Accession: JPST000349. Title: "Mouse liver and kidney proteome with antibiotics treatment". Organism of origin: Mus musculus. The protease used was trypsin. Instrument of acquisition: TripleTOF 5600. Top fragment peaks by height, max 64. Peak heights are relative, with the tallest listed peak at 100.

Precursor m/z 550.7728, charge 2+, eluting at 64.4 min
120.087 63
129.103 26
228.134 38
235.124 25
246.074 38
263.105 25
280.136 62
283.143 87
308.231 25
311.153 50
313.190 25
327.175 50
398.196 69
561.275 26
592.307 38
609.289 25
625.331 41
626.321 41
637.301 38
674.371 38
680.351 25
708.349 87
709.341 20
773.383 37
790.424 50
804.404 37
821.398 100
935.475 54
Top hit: unknown
Observed mass: 1099.531 Da